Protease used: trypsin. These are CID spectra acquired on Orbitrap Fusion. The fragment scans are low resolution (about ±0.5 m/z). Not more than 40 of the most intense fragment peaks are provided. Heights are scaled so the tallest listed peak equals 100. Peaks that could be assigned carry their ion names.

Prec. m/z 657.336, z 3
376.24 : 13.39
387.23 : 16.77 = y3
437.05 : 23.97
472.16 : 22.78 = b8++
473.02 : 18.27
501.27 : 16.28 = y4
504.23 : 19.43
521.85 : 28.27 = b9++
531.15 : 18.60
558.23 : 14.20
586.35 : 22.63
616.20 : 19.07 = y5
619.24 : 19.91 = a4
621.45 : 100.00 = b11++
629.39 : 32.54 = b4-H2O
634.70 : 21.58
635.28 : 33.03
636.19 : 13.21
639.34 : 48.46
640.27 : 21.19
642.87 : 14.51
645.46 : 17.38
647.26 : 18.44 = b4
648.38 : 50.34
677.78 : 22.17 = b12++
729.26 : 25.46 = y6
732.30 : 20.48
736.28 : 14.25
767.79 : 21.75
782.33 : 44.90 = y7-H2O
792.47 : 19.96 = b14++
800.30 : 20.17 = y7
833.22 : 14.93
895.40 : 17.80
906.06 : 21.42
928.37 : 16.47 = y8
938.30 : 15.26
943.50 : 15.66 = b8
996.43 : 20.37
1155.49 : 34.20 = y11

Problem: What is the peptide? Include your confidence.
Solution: [TMT6plex]-SC[Carbamidomethyl]GLPAGAVQAIDNPDR (high)